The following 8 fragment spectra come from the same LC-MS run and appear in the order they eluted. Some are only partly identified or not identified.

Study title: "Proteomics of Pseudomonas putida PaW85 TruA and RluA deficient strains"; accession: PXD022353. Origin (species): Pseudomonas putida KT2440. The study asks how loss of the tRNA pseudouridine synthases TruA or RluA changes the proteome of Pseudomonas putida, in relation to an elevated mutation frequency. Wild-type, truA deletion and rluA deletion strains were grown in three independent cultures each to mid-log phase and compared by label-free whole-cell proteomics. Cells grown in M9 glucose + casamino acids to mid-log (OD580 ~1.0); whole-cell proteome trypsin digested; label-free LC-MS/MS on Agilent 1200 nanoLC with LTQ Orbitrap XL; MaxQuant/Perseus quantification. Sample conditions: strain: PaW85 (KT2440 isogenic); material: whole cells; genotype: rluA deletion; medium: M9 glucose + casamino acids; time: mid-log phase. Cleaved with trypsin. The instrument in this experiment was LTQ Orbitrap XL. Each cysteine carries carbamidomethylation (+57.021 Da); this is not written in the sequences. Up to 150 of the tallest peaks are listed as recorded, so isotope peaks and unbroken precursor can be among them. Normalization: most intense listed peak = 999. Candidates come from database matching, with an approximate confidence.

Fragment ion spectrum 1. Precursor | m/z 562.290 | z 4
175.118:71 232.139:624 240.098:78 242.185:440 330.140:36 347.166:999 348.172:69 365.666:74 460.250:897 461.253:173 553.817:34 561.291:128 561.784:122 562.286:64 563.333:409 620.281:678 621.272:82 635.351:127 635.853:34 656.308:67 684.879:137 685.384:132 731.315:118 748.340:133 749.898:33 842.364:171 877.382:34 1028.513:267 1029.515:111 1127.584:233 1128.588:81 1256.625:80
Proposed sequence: LKPGQKPQETYVEQCLN(deam)GR - tentative, 60%; alternatively anything else - tentative, 40%
Annotated peaks:
175.12  y1
232.14  y2
242.19  b2
330.14  y3-NH3
347.17  y3
348.17  y3 iso1
460.25  y4
461.25  y4 iso1
562.29  p++++
620.28  y5
731.32  y6-NH3
748.34  y6
749.90  b13++
877.38  y7

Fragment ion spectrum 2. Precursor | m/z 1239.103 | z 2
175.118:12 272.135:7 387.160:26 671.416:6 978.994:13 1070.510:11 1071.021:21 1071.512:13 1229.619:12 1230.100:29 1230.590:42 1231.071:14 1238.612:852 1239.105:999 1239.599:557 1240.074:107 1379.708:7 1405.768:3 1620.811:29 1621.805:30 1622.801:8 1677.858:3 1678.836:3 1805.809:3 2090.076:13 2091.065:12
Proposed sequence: RDDFSFETVPAEQPGEGQVLVR with an M+1 precursor - tentative, 45%; alternatively RDDFTFESVPAEQPGEGQVLVR with an M+1 precursor - speculative, 15%; alternatively anything else - tentative, 40%
More than one peptide fits the precursor and some of the fragments.
Annotated peaks under the best match:
175.12  y1
272.14  b2
387.16  b3
671.42  y6
1229.62  p-H2O++
1230.10  p-NH3++
1238.61  p++
1239.11  p++ iso1
1239.60  p++ iso2
1379.71  y13
1805.81  b16
2090.08  y19
2091.07  y19 iso1

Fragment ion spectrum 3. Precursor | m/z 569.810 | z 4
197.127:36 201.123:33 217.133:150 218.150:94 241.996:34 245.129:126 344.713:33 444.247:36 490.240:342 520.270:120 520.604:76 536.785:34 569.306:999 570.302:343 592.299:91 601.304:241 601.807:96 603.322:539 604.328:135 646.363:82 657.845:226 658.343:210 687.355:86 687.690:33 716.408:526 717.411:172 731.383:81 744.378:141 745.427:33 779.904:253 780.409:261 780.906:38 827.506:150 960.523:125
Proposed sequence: not identified

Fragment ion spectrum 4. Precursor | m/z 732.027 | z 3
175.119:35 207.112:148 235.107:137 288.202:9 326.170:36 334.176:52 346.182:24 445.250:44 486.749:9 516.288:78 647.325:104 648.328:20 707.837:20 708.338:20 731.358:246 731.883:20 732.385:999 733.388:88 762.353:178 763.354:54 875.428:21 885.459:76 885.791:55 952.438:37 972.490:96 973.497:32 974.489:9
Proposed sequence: SFVAGSLQTTDNPLDMAVNGR with an M+1 precursor - firm, 98%
Formula: C92H149N27O33S
Bond coverage: 10 of 20
Stretches of unproven order: S1-F2, A4-N12, N19-G20
Annotated peaks:
175.12  y1
207.11  a2
235.11  b2
326.17  internal-PLD
334.18  b3
346.18  y3
445.25  y4
486.75  y9++
516.29  y5
647.33  y6
648.33  y6 iso1
762.35  y7
763.35  y7 iso1
875.43  y8
972.49  y9
973.50  y9 iso1

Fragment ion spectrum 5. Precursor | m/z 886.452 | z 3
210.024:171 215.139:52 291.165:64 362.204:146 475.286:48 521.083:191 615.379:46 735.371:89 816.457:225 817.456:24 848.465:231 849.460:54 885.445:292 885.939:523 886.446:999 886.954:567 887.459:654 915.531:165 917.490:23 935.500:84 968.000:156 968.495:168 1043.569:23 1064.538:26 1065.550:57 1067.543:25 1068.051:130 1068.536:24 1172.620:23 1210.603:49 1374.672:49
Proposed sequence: AGLDHIQISFQASDEQVNNLLAGSK with an M+2 precursor - firm, 99%
Formula: C114H183N33O40
Bond coverage: 12 of 24
Stretches of unproven order: A1-Q7, F10-Q11, S13-D14, N18-L20, G23-K25
Annotated peaks:
291.17  y3
362.20  y4
475.29  y5
735.37  b7
816.46  y8
817.46  y8 iso1
848.47  b8
915.53  y9
917.49  b9-H2O
935.50  b9
1043.57  y10
1064.54  b10-H2O
1065.55  b10-NH3
1172.62  y11
1210.60  b11
1374.67  y13

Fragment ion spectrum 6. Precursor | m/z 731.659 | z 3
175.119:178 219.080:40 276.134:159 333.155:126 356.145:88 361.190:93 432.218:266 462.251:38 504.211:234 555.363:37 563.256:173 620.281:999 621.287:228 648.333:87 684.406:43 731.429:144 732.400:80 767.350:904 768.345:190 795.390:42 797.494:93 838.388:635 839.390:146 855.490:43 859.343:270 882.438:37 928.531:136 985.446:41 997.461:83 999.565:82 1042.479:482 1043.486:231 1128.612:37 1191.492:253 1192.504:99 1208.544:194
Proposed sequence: M(ox)SGIDPEEFQGFAFGMGAER with an M+1 precursor - fair, 70%; alternatively MSGIDP(ox)EEFQGFAFGMGAER with an M+1 precursor - speculative, 20%
Positional isomers that this scan does not fully resolve.
Annotated peaks under the best match:
175.12  y1
276.13  internal-FQ
333.16  internal-FQG
356.15  internal-PEE
432.22  y4
563.26  y5
620.28  y6
621.29  y6 iso1
767.35  y7
838.39  y8
839.39  y8 iso1
985.45  y9
1042.48  y10
1043.49  y10 iso1

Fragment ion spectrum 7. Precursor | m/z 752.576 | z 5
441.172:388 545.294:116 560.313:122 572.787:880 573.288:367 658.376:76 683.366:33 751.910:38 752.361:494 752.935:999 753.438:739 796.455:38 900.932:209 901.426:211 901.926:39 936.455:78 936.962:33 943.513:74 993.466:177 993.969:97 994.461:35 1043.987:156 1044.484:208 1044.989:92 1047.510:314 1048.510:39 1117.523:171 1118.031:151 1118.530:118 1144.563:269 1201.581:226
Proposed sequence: VASSSLIPNNDPTLLFTNAGMNQFKDCFLGAEKR with an M+3 precursor - tentative, 55%; alternatively anything else - tentative, 45%
Annotated peaks:
441.17  internal-PNND
545.29  b6
560.31  y5
658.38  b7
900.93  y15++
901.43  y15++ iso1
901.93  y15++ iso2
936.46  y16++
936.96  y16++ iso1
993.47  y17++
993.97  y17++ iso1
1043.99  y18++
1044.48  y18++ iso1
1044.99  y18++ iso2
1117.52  y19++
1118.03  y19++ iso1
1118.53  y19++ iso2

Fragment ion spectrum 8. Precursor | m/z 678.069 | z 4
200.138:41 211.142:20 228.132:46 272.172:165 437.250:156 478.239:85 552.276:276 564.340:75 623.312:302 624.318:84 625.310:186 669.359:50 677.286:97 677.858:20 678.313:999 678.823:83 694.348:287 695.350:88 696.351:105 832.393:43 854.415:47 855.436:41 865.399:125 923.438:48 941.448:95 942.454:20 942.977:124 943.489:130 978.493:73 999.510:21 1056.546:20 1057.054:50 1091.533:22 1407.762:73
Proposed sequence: LPTVEEYMQYAKDIDSMAADVYR with an M+1 precursor - tentative, 40%; alternatively LPTVEEYMEYAKNIDSMAADVYR with an M+1 precursor - speculative, 25%; alternatively LPTVEEYM(ox)EYAKNIDAMAADVYR with an M+1 precursor - speculative, 25%
More than one peptide fits the precursor and some of the fragments.
Annotated peaks under the best match:
200.14  internal-AK
211.14  b2
437.25  y3
552.28  y4
623.31  y5
624.32  y5 iso1
694.35  y6
695.35  y6 iso1
832.39  b7